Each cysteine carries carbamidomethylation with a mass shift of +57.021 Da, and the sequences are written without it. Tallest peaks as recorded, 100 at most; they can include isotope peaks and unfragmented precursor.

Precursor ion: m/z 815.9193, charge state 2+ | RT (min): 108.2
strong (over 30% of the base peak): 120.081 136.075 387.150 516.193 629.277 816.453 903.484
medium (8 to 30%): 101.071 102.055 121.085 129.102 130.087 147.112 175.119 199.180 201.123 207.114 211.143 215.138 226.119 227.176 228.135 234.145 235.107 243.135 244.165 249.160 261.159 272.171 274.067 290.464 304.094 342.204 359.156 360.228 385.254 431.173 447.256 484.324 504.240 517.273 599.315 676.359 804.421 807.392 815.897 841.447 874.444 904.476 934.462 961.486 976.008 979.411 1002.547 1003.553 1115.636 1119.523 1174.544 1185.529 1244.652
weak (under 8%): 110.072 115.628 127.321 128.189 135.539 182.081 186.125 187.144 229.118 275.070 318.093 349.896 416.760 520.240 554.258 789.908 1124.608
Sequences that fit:
* [Carbamyl]-DDIELVVQQTNVSK: very likely, 90%
Modified residues: carbamylation on the N-terminus
Elemental formula: C68H115N19O27
Calculated mass: 1629.8210 Da
Error: +1.9 ppm
Explained intensity: 33%
Backbone bonds with an ion: 10 of 13
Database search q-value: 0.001
Observed mass: 1629.824 Da
Stretches of unproven order: D1-D2, Q9-T10, N11-V12
Ion assignments: 101.071 (imm(Q)) | 102.055 (imm(E)) | 129.102 (y1-H2O+) | 130.087 (y1-NH3+) | 147.112 (y1+) | 234.145 (y2+) | 274.067 (b2+) | 342.204 (internal ELV) | 359.156 (a3+) | 387.150 (b3+) | 447.256 (y4+) | 516.193 (b4+) | 629.277 (b5+) | 676.359 (y6+) | 804.421 (y7+) | 807.392 (parent-NH3++) | 903.484 (y8+) | 1002.547 (y9+) | 1003.553 (y9+ 13C) | 1115.636 (y10+)

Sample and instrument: Enzymatic digestion was performed using trypsin. Fragmentation was carried out by HCD.